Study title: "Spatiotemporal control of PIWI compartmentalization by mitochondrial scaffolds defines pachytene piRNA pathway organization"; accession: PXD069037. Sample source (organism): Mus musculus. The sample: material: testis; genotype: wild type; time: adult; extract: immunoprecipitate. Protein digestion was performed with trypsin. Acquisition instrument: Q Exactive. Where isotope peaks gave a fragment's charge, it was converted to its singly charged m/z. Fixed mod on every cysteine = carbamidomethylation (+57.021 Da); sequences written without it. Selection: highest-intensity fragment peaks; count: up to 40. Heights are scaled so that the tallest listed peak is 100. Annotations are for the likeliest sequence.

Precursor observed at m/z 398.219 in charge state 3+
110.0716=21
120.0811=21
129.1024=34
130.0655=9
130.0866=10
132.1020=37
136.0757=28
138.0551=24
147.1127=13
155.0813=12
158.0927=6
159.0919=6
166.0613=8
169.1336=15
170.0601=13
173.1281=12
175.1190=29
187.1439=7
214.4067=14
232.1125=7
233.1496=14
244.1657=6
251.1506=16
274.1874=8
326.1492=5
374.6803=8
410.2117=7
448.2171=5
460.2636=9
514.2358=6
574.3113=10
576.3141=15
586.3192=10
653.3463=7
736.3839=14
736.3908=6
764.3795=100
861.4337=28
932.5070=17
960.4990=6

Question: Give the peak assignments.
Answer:
132.1020 → y1+
233.1496 → y2+
251.1506 → b2+
764.3795 → b6+
861.4337 → b7+
960.4990 → b8+
736.3839 → a6+
932.5070 → a8+
514.2358 → int. DRNQ
110.0716 → imm. H

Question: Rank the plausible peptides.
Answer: LHDRNQPVTL, probability 99%

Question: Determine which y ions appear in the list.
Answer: y1 and y2.

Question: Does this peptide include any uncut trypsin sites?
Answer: The number of missed sites is 1: after R4.

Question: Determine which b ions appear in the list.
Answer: b2, b6, b7 and b8.